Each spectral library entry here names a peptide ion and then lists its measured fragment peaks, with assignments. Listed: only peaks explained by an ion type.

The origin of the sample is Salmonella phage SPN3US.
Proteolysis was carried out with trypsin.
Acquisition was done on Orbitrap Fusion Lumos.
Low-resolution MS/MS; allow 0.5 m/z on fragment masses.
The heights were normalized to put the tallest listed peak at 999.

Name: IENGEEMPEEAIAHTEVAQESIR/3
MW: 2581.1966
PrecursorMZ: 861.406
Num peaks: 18
215.17 378 a2
243.21 625 b2
358.27 109 y3-17
375.35 146 y3
526.25 103 b5-17
672.26 137 b6
703.42 269 y6
713.03 132 y13(2+)
777.39 221 y14(2+)
802.37 143 y7
890.47 999 y16(2+)
931.40 102 y8
956.07 381 y17(2+)
1020.53 192 y18(2+)
1032.42 343 y9
1169.55 265 y10
1240.62 339 y11
1241.52 119 y11 M+1
Match probability: 0.99

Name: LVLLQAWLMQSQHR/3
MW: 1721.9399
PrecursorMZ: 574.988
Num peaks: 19
110.10 477 imm H
157.19 360 y1-18
159.15 247 imm W
175.18 365 y1
185.22 999 a2
213.27 521 b2
312.21 224 y2
326.37 237 b3
440.34 380 y3
504.35 250 y12(3+)
527.32 297 y4
578.93 301 y9(2+)
643.12 260 y10(2+)
655.34 232 y5
699.44 320 y11(2+)
756.04 392 y12(2+)
786.39 397 y6
899.53 360 y7
1085.55 263 y8
Match probability: 0.99

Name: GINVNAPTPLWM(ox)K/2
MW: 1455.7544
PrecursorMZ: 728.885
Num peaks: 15
129.13 115 y1-18
143.18 466 a2
147.13 134 y1
171.13 362 b2
285.17 999 b3
294.21 327 y2
356.20 239 a4
384.18 172 b4
480.21 379 y3
552.31 127 b6-17
569.26 198 b6
690.39 713 y5
888.47 690 y7
959.49 255 y8
1073.53 282 y9
Match probability: 0.99